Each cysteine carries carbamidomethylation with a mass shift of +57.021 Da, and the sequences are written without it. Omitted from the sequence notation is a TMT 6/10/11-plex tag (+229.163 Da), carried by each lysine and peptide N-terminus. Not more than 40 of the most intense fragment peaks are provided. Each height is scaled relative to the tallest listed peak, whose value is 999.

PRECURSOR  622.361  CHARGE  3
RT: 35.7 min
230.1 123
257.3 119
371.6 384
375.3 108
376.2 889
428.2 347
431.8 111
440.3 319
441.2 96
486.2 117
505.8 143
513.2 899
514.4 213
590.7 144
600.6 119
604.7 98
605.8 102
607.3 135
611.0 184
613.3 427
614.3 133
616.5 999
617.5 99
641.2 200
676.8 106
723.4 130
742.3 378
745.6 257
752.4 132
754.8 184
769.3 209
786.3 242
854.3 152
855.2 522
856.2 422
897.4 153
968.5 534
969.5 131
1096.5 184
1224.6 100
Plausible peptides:
* QQQQLIQQQHK [45%]
* QQQQLLQQQHK [45%]
Leucine and isoleucine cannot be told apart here.
Marked peaks for the leading candidate:
376.2  y1
513.2  y2
257.3  y2 2+
641.2  y3
769.3  y4
897.4  y5
505.8  y6 2+
375.3  y7 3+
754.8  y10 2+
486.2  b2
742.3  b4
371.6  b4 2+
428.2  b5 2+
968.5  b6
1096.5  b7
1224.6  b8
613.3  b8 2+
676.8  b9 2+
745.6  b10 2+
616.5  parent-H2O 3+
514.4  y2 isotope
969.5  b6 isotope

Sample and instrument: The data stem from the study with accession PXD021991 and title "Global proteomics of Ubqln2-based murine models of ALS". The study's record names Homo sapiens and Mus musculus. Experimental condition: material: hippocampus; tmt channels: Ubqln2 knockout and wild type littermates mixed; method: TMT10-plex SPS-MS3, Orbitrap Fusion; fraction: 6. The protease used was trypsin. The spectra were recorded with CID fragmentation. Fragment m/z values are accurate only to about 0.5.